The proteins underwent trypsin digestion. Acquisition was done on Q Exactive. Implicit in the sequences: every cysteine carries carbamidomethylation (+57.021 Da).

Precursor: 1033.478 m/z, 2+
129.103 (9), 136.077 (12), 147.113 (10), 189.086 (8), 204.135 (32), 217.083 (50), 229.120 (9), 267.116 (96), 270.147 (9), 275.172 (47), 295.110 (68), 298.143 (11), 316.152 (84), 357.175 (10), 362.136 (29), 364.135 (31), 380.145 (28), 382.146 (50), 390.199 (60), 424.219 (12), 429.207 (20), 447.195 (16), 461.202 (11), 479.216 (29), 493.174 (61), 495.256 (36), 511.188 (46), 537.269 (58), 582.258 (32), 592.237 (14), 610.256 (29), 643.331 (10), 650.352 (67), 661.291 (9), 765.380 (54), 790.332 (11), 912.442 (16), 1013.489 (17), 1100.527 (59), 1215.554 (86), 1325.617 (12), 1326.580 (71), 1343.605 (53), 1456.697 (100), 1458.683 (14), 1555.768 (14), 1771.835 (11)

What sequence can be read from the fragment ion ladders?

The uncharged mass of the precursor at m/z 1033.478 (2+) is 2064.941 Da.

Reading the y ions from the C-terminus, with water plus a proton (19.018) as the start:
y1 147.113: +128.095 = K
y2 204.135: +57.022 = G
y3 275.172: +71.037 = A
y4 390.199: +115.027 = D
y5 537.269: +147.070 = F
y6 650.352: +113.083 = L/I
y7 765.380: +115.028 = D
y8 912.442: +147.062 = F
y9 1013.489: +101.047 = T
y10 1100.527: +87.038 = S
y11 1215.554: +115.027 = D
y12 1343.605: +128.051 = Q
y13 1456.697: +113.092 = L/I
y14 1555.768: +99.071 = V
y16 1771.835: +216.067 = a gap that could be D + T, or E + S
Gap between the last y ion and the whole peptide (MH+): 294.11 = a gap that could be F + M(+15.99), or M + Y

From the N-terminus, the b series, with one proton (1.007) as its origin:
b2 295.110: +294.103 = a gap that could be F + M(+15.99), or M + Y
b3 382.146: +87.036 = S
b4 511.188: +129.042 = E
b5 610.256: +99.068 = V

Together the steps give (294.103 Da)SEVLQDSTFDLFDAGK, with each open stretch written as its mass. Leu and Ile weigh the same, so both are written L.

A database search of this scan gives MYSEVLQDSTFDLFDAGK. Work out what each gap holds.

MY weighs 294.104, for the gap of 294.103.
Total: 2064.935 Da calculated, 2064.941 Da from the precursor.

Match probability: 0.99
Fragment ions: y1-H2O at 129.103 | imm(Y) at 136.077 | y1 at 147.113 | internal ST at 189.086 | y2 at 204.135 | internal SE at 217.083 | internal EV at 229.120 | a2 at 267.116 | y3 at 275.172 | b2 at 295.110 | internal SEV-H2O at 298.143 | internal SEV at 316.152 | internal LQD at 357.175 | internal YSE-H2O at 362.136 | b3-H2O at 364.135 | internal YSE at 380.145 | b3 at 382.146 | y4 at 390.199 | internal YSEV at 479.216 | b4-H2O at 493.174 | b4 at 511.188 | y5 at 537.269 | a5 at 582.258 | b5-H2O at 592.237 | b5 at 610.256 | y6 at 650.352 | y7 at 765.380 | y8 at 912.442 | y9 at 1013.489 | y10 at 1100.527 | y11 at 1215.554 | y12-H2O at 1325.617 | y12-NH3 at 1326.580 | y12 at 1343.605 | y13 at 1456.697 | y14 at 1555.768 | y16 at 1771.835